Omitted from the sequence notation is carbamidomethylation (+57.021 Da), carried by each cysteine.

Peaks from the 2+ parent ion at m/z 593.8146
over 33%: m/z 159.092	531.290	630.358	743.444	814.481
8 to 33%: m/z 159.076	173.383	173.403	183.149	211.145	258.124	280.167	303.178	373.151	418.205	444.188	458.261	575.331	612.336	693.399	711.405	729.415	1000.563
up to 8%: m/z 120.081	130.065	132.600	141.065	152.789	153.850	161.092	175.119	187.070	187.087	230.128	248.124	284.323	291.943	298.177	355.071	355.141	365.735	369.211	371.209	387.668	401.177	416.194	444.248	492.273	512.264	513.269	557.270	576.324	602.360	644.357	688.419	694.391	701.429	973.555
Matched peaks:
| m/z | ion |
|---|---|
| 175.119 | y1 |
| 303.178 | y3 |
| 418.205 | y4 |
| 531.290 | y5 |
| 630.358 | y6 |
| 743.444 | y7 |
| 814.481 | y8 |
| 1000.563 | y9 |
| 187.070 | b2 |
| 373.151 | b3 |
| 444.188 | b4 |
| 557.270 | b5 |
| 401.177 | y4-NH3 |
| 492.273 | y9-NH3++ |
| 355.141 | b3-H2O |
| 159.076 | a2 |
| 416.194 | a4 |
| 230.128 | int WA-CO |
| 258.124 | int WA |
| 371.209 | int WAI |
| 159.092 | immonium W |
Candidate: GEWAIVIDGAR
Match confidence: 0.99
Runners-up: -
Chemical formula: C53H83N15O16 | Calculated mass: 1185.6142 Da | Precursor error: +0.4 ppm | Intensity explained: 68% | Bond coverage: 8 of 10 | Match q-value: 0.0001 | Protein's organism: Ferrimicrobium acidiphilum | Observed mass: 1185.615 Da | Order taken from the database: G1-E2, G9-A10

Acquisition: Sample: Ferrimicrobium acidiphilum DSM 19497. Sample details: run type: fraction series; strain: DSM 19497; material: cells; fraction: basic reverse phase fraction 09. Digestion protease: trypsin. Acquisition details: instrument Orbitrap Fusion, fragmentation HCD.